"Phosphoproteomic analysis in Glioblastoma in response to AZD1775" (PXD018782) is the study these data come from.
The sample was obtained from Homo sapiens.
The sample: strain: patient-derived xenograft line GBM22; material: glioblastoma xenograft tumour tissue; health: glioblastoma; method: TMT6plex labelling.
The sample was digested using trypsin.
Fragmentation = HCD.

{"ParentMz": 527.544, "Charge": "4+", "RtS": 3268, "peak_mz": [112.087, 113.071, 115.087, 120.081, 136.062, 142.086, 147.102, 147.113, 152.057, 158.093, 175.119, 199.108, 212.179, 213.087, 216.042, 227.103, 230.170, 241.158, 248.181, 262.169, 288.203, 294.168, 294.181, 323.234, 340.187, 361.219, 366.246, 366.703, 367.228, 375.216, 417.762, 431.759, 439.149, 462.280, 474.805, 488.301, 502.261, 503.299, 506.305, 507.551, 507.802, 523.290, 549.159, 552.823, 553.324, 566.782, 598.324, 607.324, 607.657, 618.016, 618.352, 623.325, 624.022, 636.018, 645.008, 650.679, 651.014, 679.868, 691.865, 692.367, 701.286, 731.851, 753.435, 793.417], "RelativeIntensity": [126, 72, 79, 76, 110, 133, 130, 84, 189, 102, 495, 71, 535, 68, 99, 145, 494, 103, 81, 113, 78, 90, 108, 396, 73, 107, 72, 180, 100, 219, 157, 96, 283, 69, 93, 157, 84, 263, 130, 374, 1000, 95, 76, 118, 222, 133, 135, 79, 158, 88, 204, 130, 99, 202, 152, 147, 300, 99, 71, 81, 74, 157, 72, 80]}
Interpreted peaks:
175.119: y(1)
288.203: y(2)
323.234: y(3)²⁺
502.261: y(5)²⁺
566.782: y(6)²⁺
623.325: y(7)²⁺
679.868: y(8)²⁺
367.228: b(1)
262.169: b(2)²⁺
375.216: b(4)²⁺
431.759: b(5)²⁺
488.301: b(6)²⁺
552.823: b(7)²⁺
731.851: b(9)²⁺
607.324: b(10)³⁺
158.093: y(1)-NH3
506.305: b(2)-NH3
366.703: b(4)-NH3²⁺
523.290: p-NH3⁴⁺
340.187: internal-PEL
112.087: imm. R-NH3
216.042: imm. Y(ph)
230.170: cleaved tag
607.657: b(10)³⁺+i
Candidate: [+229.1629]-HRPELIEY[+79.9663]DK[+229.1629]LR, 99%
Theoretical neutral mass: 2106.1393 Da | Matched intensity: 38% | Backbone bonds with an ion: 9 of 11 | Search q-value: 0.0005 | Precursor neutral mass: 2106.147 Da | Order taken from the database: P3-E4, Y8-D9